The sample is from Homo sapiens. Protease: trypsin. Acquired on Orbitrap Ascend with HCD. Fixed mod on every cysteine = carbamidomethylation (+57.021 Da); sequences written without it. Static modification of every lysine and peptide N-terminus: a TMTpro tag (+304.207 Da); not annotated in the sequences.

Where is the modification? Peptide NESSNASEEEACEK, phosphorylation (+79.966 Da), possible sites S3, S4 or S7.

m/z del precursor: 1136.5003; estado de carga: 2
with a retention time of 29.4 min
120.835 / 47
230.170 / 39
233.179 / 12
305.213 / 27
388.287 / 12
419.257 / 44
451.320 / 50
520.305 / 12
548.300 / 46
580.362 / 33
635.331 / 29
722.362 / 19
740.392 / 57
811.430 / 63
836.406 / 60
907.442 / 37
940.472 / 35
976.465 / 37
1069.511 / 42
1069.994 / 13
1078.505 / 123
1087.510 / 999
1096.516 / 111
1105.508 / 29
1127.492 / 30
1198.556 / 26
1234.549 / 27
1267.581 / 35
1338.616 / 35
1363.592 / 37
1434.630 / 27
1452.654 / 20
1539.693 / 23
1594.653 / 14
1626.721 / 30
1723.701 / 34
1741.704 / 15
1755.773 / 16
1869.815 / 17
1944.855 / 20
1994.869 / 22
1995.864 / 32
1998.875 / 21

So it is S7: NESSNAS[Phospho]EEEACEK. b4 at 722.362, b5 at 836.406 and b6 at 907.442: consistent with S7, not with S4. For b3 at 635.331, b5 at 836.406 and b6 at 907.442, S7 gives a match and placement on S3 gives none.

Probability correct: 99%
Fragment assignments: 305.213 = tag ion; 419.257 = b1; 451.320 = y1; 520.305 = a2; 548.300 = b2; 580.362 = y2; 635.331 = b3; 722.362 = b4; 740.392 = y3; 811.430 = y4; 836.406 = b5; 907.442 = b6; 940.472 = y5; 976.465 = b7-H3PO4; 1069.511 = y6; 1087.510 = precursor-H3PO4^2+; 1105.508 = b8-H3PO4; 1127.492 = precursor-H2O^2+; 1198.556 = y7; 1234.549 = b9-H3PO4; 1267.581 = y8-H3PO4; 1338.616 = y9-H3PO4; 1363.592 = b10-H3PO4; 1434.630 = b11-H3PO4; 1452.654 = y10-H3PO4; 1539.693 = y11-H3PO4; 1594.653 = b12-H3PO4; 1626.721 = y12-H3PO4; 1723.701 = b13-H3PO4; 1755.773 = y13-H3PO4